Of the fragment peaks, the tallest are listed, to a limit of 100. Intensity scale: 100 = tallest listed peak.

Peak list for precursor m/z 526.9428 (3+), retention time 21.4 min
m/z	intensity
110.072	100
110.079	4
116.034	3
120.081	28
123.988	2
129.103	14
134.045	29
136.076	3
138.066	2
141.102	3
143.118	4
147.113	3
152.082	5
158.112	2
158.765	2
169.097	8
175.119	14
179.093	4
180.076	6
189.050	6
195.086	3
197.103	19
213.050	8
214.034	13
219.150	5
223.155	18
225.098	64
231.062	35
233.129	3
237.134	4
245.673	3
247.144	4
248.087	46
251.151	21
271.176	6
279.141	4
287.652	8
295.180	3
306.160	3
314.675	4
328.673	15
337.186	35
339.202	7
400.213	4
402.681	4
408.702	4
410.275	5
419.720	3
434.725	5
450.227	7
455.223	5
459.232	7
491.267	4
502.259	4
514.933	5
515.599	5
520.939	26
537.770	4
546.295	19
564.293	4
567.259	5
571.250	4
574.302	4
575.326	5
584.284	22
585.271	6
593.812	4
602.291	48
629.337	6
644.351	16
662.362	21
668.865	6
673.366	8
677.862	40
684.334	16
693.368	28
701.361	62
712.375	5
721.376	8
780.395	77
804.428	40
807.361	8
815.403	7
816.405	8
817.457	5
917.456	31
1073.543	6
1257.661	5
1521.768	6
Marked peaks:
- immonium H, 110.072
- immonium F, 120.081
- int PA-CO, 141.102
- int PA, 169.097
- y1, 175.119
- a2, 197.103
- b2, 225.098
- int VH, 237.134
- int PALG, 339.202
- b8++, 400.213
- b9-H2O++, 434.725
- y8-H2O++, 450.227
- y8++, 459.232
- prec-H2O+++, 520.939
- y5, 546.295
- int PALGVH, 575.326
- y11++, 593.812
- y12++, 629.337
- b7-H2O, 644.351
- b7, 662.362
- y13-H2O++, 668.865
- y13++, 677.862
- y6, 693.368
- y14-H2O++, 712.375
- y14++, 721.376
- y7, 780.395
- y8, 917.456
- y10, 1073.543
- y12, 1257.661
Ranked matches:
1. HSPALGVHSFSGVQR: near certain, 99%
Modifications: none
Chemical formula: C69H107N23O20
Share of listed intensity explained: 48%
From protein: Anaphase-promoting complex subunit 1 (ANAPC1, Q9H1A4)
Organism: Homo sapiens

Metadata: Species of origin: Homo sapiens. Fragmentation type: HCD.